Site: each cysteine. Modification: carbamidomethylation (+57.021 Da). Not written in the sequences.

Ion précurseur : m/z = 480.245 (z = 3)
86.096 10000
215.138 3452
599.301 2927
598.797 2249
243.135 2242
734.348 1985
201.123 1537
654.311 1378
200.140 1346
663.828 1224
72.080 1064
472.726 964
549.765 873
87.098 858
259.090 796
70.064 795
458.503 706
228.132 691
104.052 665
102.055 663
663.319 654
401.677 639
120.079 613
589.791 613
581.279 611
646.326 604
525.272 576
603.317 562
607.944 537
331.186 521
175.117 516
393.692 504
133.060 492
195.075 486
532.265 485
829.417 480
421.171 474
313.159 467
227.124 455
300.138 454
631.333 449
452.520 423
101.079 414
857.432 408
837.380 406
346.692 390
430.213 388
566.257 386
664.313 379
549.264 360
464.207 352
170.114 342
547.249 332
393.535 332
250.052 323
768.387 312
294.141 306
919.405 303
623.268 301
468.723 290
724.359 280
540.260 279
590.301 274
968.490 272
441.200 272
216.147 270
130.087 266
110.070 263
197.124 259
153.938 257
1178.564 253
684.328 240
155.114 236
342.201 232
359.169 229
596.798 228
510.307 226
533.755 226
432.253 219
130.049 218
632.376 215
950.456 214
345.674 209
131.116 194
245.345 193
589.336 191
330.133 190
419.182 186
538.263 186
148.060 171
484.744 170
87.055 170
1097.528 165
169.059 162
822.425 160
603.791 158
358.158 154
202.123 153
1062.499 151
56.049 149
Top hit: LEVEEAHRVDIE
Estimated confidence: very strong
Competing matches: -
Modifications: none
Molecular formula: C61H99N17O23
Monoisotopic mass: 1437.7100 Da
From protein: Heat-shock protein Hsp20 (hsp20, I3R9S2)
Residues: 136-147
Organism: Haloferax mediterranei
Order not shown by the fragments: E5-A6, R8-D10
Fragment ions:
* 148.06 = y1
* 631.33 = y5
* 768.39 = y6
* 968.49 = y8
* 484.74 = y8²⁺
* 1097.53 = y9
* 549.26 = y9²⁺
* 598.80 = y10²⁺
* 663.32 = y11²⁺
* 243.14 = b2
* 342.20 = b3
* 1178.56 = b10
* 589.79 = b10²⁺
* 646.33 = b11²⁺
* 130.05 = y1-H2O
* 358.16 = y3-H2O
* 822.43 = y7-NH3
* 950.46 = y8-H2O
* 540.26 = y9-H2O²⁺
* 654.31 = y11-H2O²⁺
* 581.28 = b10-NH3²⁺
* 215.14 = a2
* 259.09 = int. EE
* 72.08 = immonium V
* 86.10 = immonium L/I
* 102.06 = immonium E
* 110.07 = immonium H
* 87.10 = immonium L/I M+1
* 599.30 = y10²⁺ M+1

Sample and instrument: Sample from Haloferax mediterranei ATCC 33500. Recorded for this sample: strain: R-4 (ATCC 33500); material: membrane fraction (detergent micelles); genotype: wild type; treatment: anaerobic with 50 mM nitrate (denitrifying); time: 6 days anaerobic incubation; medium: 20% salt water with 0.5% yeast extract; extract: Triton X-100 solubilised membrane proteins; method: reversed-phase peptide LC, positive ESI QTOF, Auto MS/MS. Proteolytic enzyme: trypsin. The method of fragmentation was CID.